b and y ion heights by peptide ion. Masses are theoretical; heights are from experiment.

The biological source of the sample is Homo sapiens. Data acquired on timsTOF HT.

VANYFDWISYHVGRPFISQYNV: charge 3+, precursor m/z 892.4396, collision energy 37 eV
395.19 48 y3
448.22 38 b4
523.25 55 y4
595.29 78 b5
610.28 36 y5
710.31 31 b6
833.92 73 y14²⁺
870.44 100 y7
890.46 47 y15²⁺
967.49 38 y8
983.50 35 y16²⁺
1009.48 37 b8
1041.02 36 y17²⁺
1096.51 84 b9
1114.55 32 y18²⁺
1123.59 28 y9
1141.06 51 b19²⁺
1180.61 29 y10
1196.08 74 y19²⁺
1222.59 42 b20²⁺
1253.10 45 y20²⁺
1259.57 36 b10
1288.62 97 y21²⁺

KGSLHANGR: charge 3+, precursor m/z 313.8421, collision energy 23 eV
232.14 38 y2
277.64 46 y5²⁺
334.19 100 y6²⁺
346.18 23 y3
386.24 39 b4
406.21 68 y8²⁺
417.22 59 y4
523.30 38 b5
554.28 44 y5
594.34 17 b6
667.36 62 y6

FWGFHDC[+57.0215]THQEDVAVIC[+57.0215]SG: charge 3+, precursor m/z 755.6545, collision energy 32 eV
323.10 21 y3
334.15 35 b2
436.19 32 y4
538.24 22 b4
606.29 15 y6
658.77 16 b10²⁺
723.29 33 b11²⁺
780.80 53 b12²⁺
790.33 27 b6
830.34 44 b13²⁺
864.36 24 y15²⁺
865.85 78 b14²⁺
915.39 100 b15²⁺
971.93 31 b16²⁺
1051.95 30 b17²⁺
1188.47 15 b9
1316.53 12 b10

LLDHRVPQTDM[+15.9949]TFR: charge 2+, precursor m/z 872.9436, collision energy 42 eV
570.27 100 y4
635.36 48 b5
734.43 73 b6
1011.46 61 y8
1175.62 39 b10